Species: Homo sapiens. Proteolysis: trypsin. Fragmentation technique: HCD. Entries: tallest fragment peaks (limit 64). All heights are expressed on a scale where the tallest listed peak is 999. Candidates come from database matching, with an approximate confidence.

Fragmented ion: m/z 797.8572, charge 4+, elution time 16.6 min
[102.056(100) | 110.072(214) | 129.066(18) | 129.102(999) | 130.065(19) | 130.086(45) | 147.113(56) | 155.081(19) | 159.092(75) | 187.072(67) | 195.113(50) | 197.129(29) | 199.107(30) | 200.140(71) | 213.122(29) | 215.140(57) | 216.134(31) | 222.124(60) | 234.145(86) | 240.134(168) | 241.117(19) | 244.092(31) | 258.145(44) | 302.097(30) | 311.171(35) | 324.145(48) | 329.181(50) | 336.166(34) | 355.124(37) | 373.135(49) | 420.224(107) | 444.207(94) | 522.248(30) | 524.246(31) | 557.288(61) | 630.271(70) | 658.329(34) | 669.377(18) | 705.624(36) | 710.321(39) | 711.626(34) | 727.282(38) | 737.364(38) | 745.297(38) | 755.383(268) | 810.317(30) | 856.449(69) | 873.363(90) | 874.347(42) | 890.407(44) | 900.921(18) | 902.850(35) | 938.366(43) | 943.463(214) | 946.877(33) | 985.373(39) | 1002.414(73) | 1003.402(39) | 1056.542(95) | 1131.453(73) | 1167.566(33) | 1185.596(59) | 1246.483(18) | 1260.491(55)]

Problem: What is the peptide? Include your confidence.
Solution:
- KEADGEQDEEEKDDGEAKEISTPTHWSK: 0.98

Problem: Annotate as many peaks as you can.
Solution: 147.11 y1, 234.15 y2, 420.22 y3, 557.29 y4, 658.33 y5, 755.38 y6, 943.46 y8, 1056.54 y9, 1185.60 y10, 900.92 y16++, 258.15 b2, 329.18 b3, 444.21 b4, 630.27 b6, 873.36 b8, 1002.41 b9, 1131.45 b10, 1260.49 b11, 902.85 b16++, 938.37 b17++, 711.63 b19+++, 129.10 y1-H2O, 130.09 y1-NH3, 216.13 y2-H2O, 737.36 y6-H2O, 1167.57 y10-H2O, 240.13 b2-H2O, 241.12 b2-NH3, 311.17 b3-H2O, 985.37 b9-NH3, 187.07 AD internal, 199.11 TP internal, 200.14 AK internal, 244.09 QD internal, 302.10 DGE internal, 324.15 HW internal, 336.17 PTH internal, 355.12 EQD-H2O internal, 373.14 EQD internal, 522.25 PTHW internal, 102.06 imm E, 110.07 imm H, 159.09 imm W

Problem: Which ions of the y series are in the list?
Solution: y1, y2, y3, y4, y5, y6, y8, y9, y10 and y16.

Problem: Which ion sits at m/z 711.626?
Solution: m/z 711.626 is labelled b19+++, which refers to the first 19 residues (KEADGEQDEEEKDDGEAKE), charge 3+.

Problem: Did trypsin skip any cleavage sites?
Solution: Missed cleavages: 3; C-terminal to K1, K12 and K18.

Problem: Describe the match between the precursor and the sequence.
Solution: With a calculated m/z of 797.8589, the error comes to -2.1 ppm.